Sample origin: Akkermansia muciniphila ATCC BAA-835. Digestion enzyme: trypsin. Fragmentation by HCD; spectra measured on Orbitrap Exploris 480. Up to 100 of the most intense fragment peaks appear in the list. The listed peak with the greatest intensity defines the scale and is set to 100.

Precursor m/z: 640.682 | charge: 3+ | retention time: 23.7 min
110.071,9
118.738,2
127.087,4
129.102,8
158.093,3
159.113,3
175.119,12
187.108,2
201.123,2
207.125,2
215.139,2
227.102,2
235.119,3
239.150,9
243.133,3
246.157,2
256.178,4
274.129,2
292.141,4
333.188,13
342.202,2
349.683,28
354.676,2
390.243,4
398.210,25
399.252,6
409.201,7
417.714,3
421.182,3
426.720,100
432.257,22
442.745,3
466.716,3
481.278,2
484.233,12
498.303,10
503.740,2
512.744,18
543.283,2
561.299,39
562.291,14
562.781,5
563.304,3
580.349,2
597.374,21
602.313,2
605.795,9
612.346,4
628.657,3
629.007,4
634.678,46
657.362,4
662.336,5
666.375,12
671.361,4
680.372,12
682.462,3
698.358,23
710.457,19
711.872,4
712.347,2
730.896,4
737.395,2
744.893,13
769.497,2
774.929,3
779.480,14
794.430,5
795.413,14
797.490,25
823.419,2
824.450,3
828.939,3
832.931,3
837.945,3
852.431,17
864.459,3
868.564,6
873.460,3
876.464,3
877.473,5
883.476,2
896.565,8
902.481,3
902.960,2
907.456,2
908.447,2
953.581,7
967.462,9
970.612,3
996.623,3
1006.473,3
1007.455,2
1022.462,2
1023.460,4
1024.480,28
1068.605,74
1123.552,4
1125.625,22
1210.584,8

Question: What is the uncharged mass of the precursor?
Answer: A neutral mass of 1919.024 Da follows from (m/z − 1.00728) × 3.

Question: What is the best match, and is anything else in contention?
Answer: VRLEVISVGDGPHEVSAR (0.99)

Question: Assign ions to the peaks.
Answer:
mz,ion
110.071,imm. H
158.093,y1-NH3
159.113,int SV-CO
175.119,y1
187.108,int SV
201.123,int IS
207.125,int PH-CO
215.139,int LE-CO
235.119,int PH
239.150,b2-NH3
243.133,int LE
246.157,y2
256.178,b2
292.141,int GPH
333.188,y3
342.202,int LEV
349.683,y6++
390.243,b7-H2O++
398.210,y7++
399.252,b7++
417.714,y8-H2O++
421.182,int GPHE
426.720,y8++
432.257,y4
481.278,b4-NH3
484.233,y9++
498.303,b4
503.740,y10-H2O++
512.744,y10++
543.283,y5-H2O
561.299,y5
580.349,b5-NH3
597.374,b5
605.795,y12++
634.678,precursor-H2O+++
662.336,y13++
671.361,b13-H2O++
680.372,b13++
682.462,a6
698.358,y6
710.457,b6
711.872,y14++
744.893,b14++
769.497,a7
779.480,b7-H2O
794.430,b15++
795.413,y7
797.490,b7
828.939,b16-H2O++
832.931,y16++
837.945,b16++
852.431,y8
864.459,b17-H2O++
868.564,a8
873.460,b17++
896.565,b8
953.581,b9
967.462,y9
1006.473,y10-H2O
1007.455,y10-NH3
1024.480,y10
1068.605,b10
1123.552,y11
1125.625,b11
1210.584,y12

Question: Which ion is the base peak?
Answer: At m/z 426.720: y8++, corresponding to the last 8 residues (GPHEVSAR), charge 2+.

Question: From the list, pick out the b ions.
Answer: b2, b4, b5, b6, b7, b8, b9, b10, b11, b13, b14, b15, b16 and b17.